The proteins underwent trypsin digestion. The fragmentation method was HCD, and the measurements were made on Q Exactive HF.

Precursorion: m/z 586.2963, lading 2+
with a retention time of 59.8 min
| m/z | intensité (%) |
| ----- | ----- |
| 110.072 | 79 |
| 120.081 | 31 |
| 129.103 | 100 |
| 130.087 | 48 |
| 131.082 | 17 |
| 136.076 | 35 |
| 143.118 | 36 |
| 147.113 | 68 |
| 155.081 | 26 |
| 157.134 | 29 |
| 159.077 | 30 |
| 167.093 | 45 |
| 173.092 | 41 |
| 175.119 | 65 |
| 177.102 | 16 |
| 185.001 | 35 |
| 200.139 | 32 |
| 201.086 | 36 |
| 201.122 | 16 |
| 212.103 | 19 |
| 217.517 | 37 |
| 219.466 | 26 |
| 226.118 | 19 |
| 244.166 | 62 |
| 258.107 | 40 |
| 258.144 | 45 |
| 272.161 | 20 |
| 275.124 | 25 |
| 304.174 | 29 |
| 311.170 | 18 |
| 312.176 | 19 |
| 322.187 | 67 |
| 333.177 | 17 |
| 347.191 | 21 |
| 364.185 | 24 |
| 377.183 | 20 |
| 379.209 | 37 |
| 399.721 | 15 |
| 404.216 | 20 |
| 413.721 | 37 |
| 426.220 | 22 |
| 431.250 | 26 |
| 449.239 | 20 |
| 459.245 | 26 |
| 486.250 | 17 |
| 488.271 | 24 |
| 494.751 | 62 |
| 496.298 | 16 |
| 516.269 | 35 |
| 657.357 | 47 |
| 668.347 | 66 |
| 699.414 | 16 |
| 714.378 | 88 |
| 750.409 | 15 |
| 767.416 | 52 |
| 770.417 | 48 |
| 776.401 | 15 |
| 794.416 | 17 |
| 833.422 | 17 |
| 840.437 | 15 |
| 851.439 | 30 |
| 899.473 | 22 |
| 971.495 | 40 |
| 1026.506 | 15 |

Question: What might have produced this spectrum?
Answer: AEGFVD[Carbamidomethyl]ALHR (prob. 90%)

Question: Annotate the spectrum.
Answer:
* 110.072 = H immonium
* 322.187 = internal ALH
* 668.347 = y5
* 175.119 = y1
* 767.416 = y6
* 173.092 = a2
* 258.107 = b3
* 971.495 = y8
* 201.086 = b2
* 120.081 = F immonium
* 449.239 = y7-NH3++
* 312.176 = y2
* 486.250 = y8++
* 496.298 = y4

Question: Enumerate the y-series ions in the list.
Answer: y1, y2, y4, y5, y6 and y8.